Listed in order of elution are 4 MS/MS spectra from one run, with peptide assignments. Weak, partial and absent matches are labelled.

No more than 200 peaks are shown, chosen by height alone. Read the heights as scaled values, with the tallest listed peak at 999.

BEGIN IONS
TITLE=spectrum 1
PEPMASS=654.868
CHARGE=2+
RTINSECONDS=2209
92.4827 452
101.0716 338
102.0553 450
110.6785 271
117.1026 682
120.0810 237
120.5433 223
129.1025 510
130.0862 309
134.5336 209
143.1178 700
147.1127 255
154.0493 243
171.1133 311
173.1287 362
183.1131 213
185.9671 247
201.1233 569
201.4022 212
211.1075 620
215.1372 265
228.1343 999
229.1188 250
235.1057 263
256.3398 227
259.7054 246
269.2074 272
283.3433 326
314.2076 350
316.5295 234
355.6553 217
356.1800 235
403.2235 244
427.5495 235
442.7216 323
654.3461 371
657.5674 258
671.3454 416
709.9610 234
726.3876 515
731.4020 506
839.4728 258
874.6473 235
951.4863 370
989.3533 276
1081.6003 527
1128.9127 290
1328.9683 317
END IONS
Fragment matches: 147.1127 y(1)+ +K, 726.3876 y(6)+, 839.4728 y(7)+ +I, 1081.6003 y(9)+ +LE, 228.1343 b(2)+ +VQ, 129.1025 y(1)-H2O+, 130.0862 y(1)-NH3+, 951.4863 y(8)-NH3+, 211.1075 b(2)-NH3+, 101.0716 immonium Q, 102.0553 immonium E
Sequences that fit:
* VQLEISHNQLK (confidence 90%)
Calculated mass: 1307.7197 Da
Protein's organism: Dicentrarchus labrax

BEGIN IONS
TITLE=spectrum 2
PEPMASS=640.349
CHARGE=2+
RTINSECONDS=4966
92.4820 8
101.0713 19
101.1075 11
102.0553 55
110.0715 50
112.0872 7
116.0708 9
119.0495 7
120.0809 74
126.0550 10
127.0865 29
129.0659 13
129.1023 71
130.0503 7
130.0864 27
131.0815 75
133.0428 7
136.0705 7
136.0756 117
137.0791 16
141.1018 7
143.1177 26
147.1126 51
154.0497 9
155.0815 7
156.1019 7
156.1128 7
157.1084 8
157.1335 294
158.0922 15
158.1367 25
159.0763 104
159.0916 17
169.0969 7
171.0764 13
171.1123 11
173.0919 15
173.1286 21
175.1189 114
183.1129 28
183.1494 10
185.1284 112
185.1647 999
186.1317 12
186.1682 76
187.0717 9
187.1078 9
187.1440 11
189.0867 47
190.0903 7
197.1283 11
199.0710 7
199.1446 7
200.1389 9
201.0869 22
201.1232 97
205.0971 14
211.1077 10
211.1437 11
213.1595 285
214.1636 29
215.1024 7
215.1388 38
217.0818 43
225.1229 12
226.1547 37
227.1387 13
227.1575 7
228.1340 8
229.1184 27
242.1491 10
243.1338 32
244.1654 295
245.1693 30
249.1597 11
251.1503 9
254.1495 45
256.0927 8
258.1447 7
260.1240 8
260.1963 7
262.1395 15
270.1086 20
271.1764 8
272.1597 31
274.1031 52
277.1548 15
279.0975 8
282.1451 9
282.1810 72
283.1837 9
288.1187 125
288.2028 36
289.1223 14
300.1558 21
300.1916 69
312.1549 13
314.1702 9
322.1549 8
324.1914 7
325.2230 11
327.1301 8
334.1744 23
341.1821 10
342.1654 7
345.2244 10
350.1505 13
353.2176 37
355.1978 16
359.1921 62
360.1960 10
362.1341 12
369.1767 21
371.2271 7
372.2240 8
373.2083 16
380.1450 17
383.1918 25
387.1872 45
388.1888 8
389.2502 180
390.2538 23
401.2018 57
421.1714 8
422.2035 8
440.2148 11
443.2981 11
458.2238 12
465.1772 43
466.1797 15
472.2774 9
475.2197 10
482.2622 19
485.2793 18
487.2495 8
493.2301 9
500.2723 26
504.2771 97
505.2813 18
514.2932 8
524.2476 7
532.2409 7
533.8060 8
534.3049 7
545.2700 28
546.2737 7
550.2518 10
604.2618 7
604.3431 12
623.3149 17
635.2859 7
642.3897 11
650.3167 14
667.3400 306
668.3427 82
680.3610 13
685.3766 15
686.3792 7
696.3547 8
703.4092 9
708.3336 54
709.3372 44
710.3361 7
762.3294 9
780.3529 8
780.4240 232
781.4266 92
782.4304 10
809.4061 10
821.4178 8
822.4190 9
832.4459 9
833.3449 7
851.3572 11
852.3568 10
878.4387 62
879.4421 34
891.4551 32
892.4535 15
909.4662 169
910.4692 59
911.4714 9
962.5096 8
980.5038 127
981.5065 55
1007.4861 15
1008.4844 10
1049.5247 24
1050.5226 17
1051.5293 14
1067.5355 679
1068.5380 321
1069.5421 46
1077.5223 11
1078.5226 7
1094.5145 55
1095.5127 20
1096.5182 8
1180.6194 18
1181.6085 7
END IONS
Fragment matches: 175.1189 y(1)+ +R, 288.2028 y(2)+ +I, 389.2502 y(3)+ +T, 504.2771 y(4)+ +D, 667.3400 y(5)+ +Y, 334.1744 y(5)++, 780.4240 y(6)+ +I, 909.4662 y(7)+ +E, 980.5038 y(8)+ +A, 1067.5355 y(9)+ +S, 1180.6194 y(10)+ +I, 213.1595 b(2)+ +VI, 300.1916 b(3)+ +S, 371.2271 b(4)+ +A, 500.2723 b(5)+ +E, 157.1084 y(1)-H2O+, 158.0922 y(1)-NH3+, 271.1764 y(2)-NH3+, 372.2240 y(3)-NH3+, 487.2495 y(4)-NH3+, 650.3167 y(5)-NH3+, 1049.5247 y(9)-H2O+, 282.1810 b(3)-H2O+, 353.2176 b(4)-H2O+, 482.2622 b(5)-H2O+, 185.1647 a(2)+, 472.2774 a(5)+, 131.0815 internal-SA-CO, 159.0763 internal-SA, 173.0919 internal-AE-CO, 173.1286 internal-IS-CO, 183.1129 internal-IS-H2O, 187.1440 internal-TI-CO, 189.0867 internal-DT-CO, 197.1283 internal-TI-H2O, 199.0710 internal-DT-H2O, 201.0869 internal-AE, 201.1232 internal-IS, 215.1388 internal-TI, 217.0818 internal-DT, 225.1229 internal-EI-H2O, 243.1338 internal-EI, 249.1597 internal-IY-CO, 254.1495 internal-ISA-H2O, 270.1086 internal-SAE-H2O, 272.1597 internal-ISA, 277.1548 internal-IY, 279.0975 internal-YD, 288.1187 internal-SAE, 314.1702 internal-AEI, 362.1341 internal-YDT-H2O, 380.1450 internal-YDT, 401.2018 internal-ISAE, 493.2301 internal-IYDT, 102.0553 immonium E, 112.0872 immonium R-NH3, 136.0756 immonium Y, 137.0791 immonium Y 13C, 186.1682 a(2)+ 13C, 190.0903 internal-DT-CO 13C, 214.1636 b(2)+ 13C, 283.1837 b(3)-H2O+ 13C, 289.1223 internal-SAE 13C, 390.2538 y(3)+ 13C, 505.2813 y(4)+ 13C, 668.3427 y(5)+ 13C, 781.4266 y(6)+ 13C, 782.4304 y(6)+ 13C2, 910.4692 y(7)+ 13C, 911.4714 y(7)+ 13C2, 981.5065 y(8)+ 13C, 1050.5226 y(9)-H2O+ 13C, 1051.5293 y(9)-H2O+ 13C2, 1068.5380 y(9)+ 13C, 1069.5421 y(9)+ 13C2
Sequences that fit:
* VISAEIYDTIR (confidence 99%)
Calculated mass: 1278.6820 Da
Protein's organism: Dicentrarchus labrax

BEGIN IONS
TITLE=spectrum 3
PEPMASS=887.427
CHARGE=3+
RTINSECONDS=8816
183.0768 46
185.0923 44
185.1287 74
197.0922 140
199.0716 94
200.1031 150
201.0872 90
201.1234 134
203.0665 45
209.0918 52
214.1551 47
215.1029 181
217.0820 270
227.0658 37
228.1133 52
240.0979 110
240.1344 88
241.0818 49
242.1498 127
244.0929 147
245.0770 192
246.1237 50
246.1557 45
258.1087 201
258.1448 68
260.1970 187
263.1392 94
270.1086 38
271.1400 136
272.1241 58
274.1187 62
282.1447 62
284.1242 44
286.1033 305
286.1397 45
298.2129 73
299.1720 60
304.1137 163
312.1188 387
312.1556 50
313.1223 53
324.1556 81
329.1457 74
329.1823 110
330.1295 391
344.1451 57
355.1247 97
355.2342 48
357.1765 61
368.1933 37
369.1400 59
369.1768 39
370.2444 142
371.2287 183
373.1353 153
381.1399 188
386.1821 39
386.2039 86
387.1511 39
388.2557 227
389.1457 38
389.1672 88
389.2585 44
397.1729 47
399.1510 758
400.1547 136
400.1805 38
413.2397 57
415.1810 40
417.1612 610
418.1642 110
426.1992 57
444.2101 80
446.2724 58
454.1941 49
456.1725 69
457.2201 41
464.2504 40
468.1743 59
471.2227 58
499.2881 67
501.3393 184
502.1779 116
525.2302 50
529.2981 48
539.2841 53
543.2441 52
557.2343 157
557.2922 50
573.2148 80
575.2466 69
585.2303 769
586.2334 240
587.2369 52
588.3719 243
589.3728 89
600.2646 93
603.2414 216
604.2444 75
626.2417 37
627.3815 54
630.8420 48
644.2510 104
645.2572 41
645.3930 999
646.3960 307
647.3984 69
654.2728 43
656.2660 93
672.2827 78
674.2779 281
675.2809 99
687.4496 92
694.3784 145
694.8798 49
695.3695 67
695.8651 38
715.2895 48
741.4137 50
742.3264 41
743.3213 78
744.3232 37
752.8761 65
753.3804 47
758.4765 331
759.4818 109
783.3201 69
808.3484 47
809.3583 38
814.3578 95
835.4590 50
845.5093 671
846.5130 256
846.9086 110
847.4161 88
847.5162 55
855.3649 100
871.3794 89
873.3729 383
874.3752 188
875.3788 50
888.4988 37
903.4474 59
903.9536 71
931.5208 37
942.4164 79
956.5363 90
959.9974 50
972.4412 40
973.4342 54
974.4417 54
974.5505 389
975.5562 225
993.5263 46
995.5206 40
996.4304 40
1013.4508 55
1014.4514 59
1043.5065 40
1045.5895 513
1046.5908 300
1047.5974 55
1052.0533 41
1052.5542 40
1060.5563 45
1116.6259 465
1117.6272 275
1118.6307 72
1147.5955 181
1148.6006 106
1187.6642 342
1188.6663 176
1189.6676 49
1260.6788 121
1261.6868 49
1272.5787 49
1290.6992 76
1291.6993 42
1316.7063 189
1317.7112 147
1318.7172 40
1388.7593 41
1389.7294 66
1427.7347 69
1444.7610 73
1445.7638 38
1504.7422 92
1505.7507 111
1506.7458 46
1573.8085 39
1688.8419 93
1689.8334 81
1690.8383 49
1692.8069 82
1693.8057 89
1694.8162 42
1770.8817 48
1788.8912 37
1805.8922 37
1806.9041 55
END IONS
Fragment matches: 260.1970 y(2)+ +IK, 388.2557 y(3)+ +Q, 501.3393 y(4)+ +L, 588.3719 y(5)+ +S, 645.3930 y(6)+ +G, 758.4765 y(7)+ +I, 845.5093 y(8)+ +S, 974.5505 y(9)+ +E, 1045.5895 y(10)+ +A, 1116.6259 y(11)+ +A, 1187.6642 y(12)+ +A, 1316.7063 y(13)+ +E, 1444.7610 y(14)+ +Q, 1573.8085 y(15)+ +E, 1688.8419 y(16)+ +D, 215.1029 b(2)+ +(ac)-AT, 330.1295 b(3)+ +D, 417.1612 b(4)+ +S, 603.2414 b(5)+ +W, 674.2779 b(6)+ +A, 873.3729 b(8)+ +QA, 972.4412 b(9)+ +V, 370.2444 y(3)-H2O+, 371.2287 y(3)-NH3+, 627.3815 y(6)-H2O+, 956.5363 y(9)-H2O+, 1427.7347 y(14)-NH3+, 1770.8817 y(17)-NH3+, 197.0922 b(2)-H2O+, 312.1188 b(3)-H2O+, 399.1510 b(4)-H2O+, 585.2303 b(5)-H2O+, 656.2660 b(6)-H2O+, 855.3649 b(8)-H2O+, 389.1672 a(4)+, 575.2466 a(5)+, 183.0768 internal-EA-H2O, 199.0716 internal-TD-H2O, 200.1031 internal-AQ, 201.0872 internal-EA, 203.0665 internal-DS, 214.1551 internal-LQ-CO, 217.0820 internal-TD, 227.0658 internal-DE-H2O, 240.0979 internal-EQ-H2O, 240.1344 internal-SIG-H2O, 242.1498 internal-LQ, 245.0770 internal-DE, 246.1237 internal-SW-CO, 258.1087 internal-EQ, 258.1448 internal-SIG, 271.1400 internal-AQA, 272.1241 internal-EAA, 274.1187 internal-SW, 286.1033 internal-TDS-H2O, 286.1397 internal-AVD, 299.1720 internal-QAV, 304.1137 internal-TDS, 329.1457 internal-QEA, 344.1451 internal-VDE, 355.1247 internal-DEQ-H2O, 355.2342 internal-LQI, 369.1400 internal-EQE-H2O, 373.1353 internal-DEQ, 386.1821 internal-WAQ, 386.2039 internal-GSLQ, 387.1511 internal-EQE, 389.1457 internal-DSW, 400.1805 internal-QEAA, 415.1810 internal-AVDE, 457.2201 internal-WAQA, 502.1779 internal-DEQE, 313.1223 b(3)-H2O+ 13C, 389.2585 y(3)+ 13C, 400.1547 b(4)-H2O+ 13C, 418.1642 b(4)+ 13C, 586.2334 b(5)-H2O+ 13C, 587.2369 b(5)-H2O+ 13C2, 589.3728 y(5)+ 13C, 604.2444 b(5)+ 13C, 646.3960 y(6)+ 13C, 647.3984 y(6)+ 13C2, 675.2809 b(6)+ 13C, 759.4818 y(7)+ 13C, 846.5130 y(8)+ 13C, 847.5162 y(8)+ 13C2, 874.3752 b(8)+ 13C, 875.3788 b(8)+ 13C2, 975.5562 y(9)+ 13C, 1046.5908 y(10)+ 13C, 1047.5974 y(10)+ 13C2, 1117.6272 y(11)+ 13C, 1118.6307 y(11)+ 13C2, 1188.6663 y(12)+ 13C, 1189.6676 y(12)+ 13C2, 1317.7112 y(13)+ 13C, 1318.7172 y(13)+ 13C2, 1445.7638 y(14)+ 13C, 1689.8334 y(16)+ 13C, 1690.8383 y(16)+ 13C2
Sequences that fit:
* (ac)-ATDSWAQAVDEQEAAAESIGSLQIK (confidence 99%)
Calculated mass: 2659.2613 Da
Protein's organism: Dicentrarchus labrax
Likely co-fragmented peptide: SLQDIIAILGMDELSEEDKLTVAR (3+), giving 201.1234 b(2)+, 246.1557 y(2)+, 329.1823 b(3)+, 444.2101 b(4)+, 446.2724 y(4)+, 557.2922 b(5)+, 687.4496 y(6)+, 741.4137 b(7)+, 931.5208 y(8)+, 1060.5563 y(9)+, 1147.5955 y(10)+, 1260.6788 y(11)+, 1389.7294 y(12)+, 1504.7422 y(13)+, 1692.8069 y(15)+, 1805.8922 y(16)+

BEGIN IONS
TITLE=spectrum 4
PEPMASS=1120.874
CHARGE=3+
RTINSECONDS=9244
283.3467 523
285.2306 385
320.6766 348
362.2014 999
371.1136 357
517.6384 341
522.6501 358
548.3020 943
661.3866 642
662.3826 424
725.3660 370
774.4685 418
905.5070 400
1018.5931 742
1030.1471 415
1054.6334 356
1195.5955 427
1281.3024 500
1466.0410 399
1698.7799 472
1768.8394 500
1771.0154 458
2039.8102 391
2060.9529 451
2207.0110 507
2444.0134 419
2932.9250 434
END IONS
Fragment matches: 362.2014 y(3)+ +SQK, 548.3020 y(5)+ +SV, 661.3866 y(6)+ +L, 774.4685 y(7)+ +L, 905.5070 y(8)+ +M, 1018.5931 y(9)+ +L, 725.3660 b(7)-NH3+
Sequences that fit:
* IAC(cam)ANVLSDLYAMGITEC(cam)DNMLMLLSVSQK (confidence 60%)
* anything else (confidence 40%)

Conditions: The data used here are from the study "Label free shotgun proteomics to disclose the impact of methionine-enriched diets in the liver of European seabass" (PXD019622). The sample was taken from Dicentrarchus labrax. Sample details: material: liver; time: 85 days of feeding. The protease here was trypsin. Mass spectrometer: Q Exactive.